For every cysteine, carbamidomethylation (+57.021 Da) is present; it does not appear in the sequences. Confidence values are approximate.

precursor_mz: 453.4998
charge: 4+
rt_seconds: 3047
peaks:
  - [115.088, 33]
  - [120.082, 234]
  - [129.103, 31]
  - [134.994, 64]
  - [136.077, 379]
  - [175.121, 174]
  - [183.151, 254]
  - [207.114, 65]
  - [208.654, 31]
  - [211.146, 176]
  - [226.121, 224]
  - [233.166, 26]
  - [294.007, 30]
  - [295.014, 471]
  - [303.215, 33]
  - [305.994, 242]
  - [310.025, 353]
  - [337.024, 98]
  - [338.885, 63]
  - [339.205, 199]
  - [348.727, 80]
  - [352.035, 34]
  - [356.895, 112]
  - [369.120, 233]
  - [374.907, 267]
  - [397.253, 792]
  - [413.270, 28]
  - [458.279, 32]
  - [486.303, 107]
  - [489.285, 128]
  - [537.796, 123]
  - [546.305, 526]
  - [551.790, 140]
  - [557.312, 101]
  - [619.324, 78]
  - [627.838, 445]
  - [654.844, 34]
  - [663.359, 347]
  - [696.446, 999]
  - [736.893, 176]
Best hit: PQLFAYNFREELKR - confident
Mods: none
Intensity explained: 41%
Cleavages seen: 9 of 13
Source protein: Dimethyladenosine transferase 1, mitochondrial (TFB1M, Q8WVM0)
Organism: Homo sapiens
Neutral mass: 1809.970 Da
Stretches of unproven order: P1-Q2, F8-E11
Peak identities: imm F = 120.08, imm Y = 136.08, y1 = 175.12, y3++ = 208.65, b2 = 226.12, y2 = 303.22, b3 = 339.21, y7++ = 489.29, y8-NH3++ = 537.80, y8++ = 546.31, b5 = 557.31, y9-NH3++ = 619.32, y9++ = 627.84, y10-NH3++ = 654.84, y10++ = 663.36, y11++ = 736.89

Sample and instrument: This one is from Homo sapiens. The fragmentation method was HCD.